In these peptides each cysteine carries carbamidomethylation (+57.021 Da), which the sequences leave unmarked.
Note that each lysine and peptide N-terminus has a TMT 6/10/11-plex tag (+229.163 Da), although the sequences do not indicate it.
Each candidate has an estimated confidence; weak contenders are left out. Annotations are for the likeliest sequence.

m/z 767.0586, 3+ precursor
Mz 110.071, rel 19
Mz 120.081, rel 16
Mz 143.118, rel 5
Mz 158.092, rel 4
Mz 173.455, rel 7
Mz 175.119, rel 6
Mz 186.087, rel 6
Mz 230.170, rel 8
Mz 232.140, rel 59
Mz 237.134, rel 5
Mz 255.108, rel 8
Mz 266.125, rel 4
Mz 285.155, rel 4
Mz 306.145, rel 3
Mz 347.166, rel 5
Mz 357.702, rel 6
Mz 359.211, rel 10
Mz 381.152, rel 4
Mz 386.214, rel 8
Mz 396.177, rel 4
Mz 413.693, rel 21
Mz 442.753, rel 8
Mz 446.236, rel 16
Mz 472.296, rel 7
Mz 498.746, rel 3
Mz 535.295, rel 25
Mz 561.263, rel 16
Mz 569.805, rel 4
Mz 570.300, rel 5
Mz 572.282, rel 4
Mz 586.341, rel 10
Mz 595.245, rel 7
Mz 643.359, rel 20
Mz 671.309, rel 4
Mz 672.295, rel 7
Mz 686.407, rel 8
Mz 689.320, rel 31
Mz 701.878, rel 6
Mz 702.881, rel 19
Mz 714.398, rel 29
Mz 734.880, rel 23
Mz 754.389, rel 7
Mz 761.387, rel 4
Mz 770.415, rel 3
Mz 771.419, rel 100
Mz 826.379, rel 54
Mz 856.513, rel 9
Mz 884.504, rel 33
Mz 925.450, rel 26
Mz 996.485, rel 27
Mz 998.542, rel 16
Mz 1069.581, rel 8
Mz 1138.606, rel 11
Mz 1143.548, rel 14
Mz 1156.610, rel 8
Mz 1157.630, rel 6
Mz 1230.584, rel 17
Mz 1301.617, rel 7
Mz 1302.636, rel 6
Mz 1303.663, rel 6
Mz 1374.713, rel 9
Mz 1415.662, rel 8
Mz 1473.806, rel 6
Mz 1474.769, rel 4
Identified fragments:
y1 +R 175.119
y2 +G 232.140
y3 +D 347.166
y4 +V 446.236
y5 +D 561.263
y6 +Q 689.320
y7 +H 826.379
y7++ 413.693
y8 +V 925.450
y9 +A 996.485
y9++ 498.746
y10 +F 1143.548
y10++ 572.282
y11 +S 1230.584
y12 +A 1301.617
y13 +N 1415.662
b1 +E 359.211
b2 +I 472.296
b3 +N 586.341
b4 +G 643.359
b5 +A 714.398
b6 +G 771.419
b7 +I 884.504
b8 +N 998.542
b9 +A 1069.581
b10 +S 1156.610
b12 +FA 1374.713
y1-NH3 158.092
y6-H2O 671.309
y6-NH3 672.295
b6-NH3 754.389
b10-H2O 1138.606
a5 686.407
a7 856.513
parent-NH3+++ 761.387
internal NA 186.087
internal VH 237.134
internal HQ 266.125
internal ING 285.155
internal ASF 306.145
internal HQD 381.152
imm H 110.071
imm F 120.081
intact tag 230.170
Rank 1: EINGAGINASFAVHQDVDGR
Estimated confidence: 0.99
Modified residues: only the fixed ones | Molecular formula: C95[13C]4H156N29[15N]O33 | Precursor mass error: -0.7 ppm | Backbone bonds with an ion: 19 of 19 | Precursor neutral mass: 2298.154 Da

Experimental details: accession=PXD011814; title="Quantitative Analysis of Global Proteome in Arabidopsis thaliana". The material is from Arabidopsis thaliana. The peptides result from digestion with trypsin. Instrument = Q Exactive; fragmentation = HCD.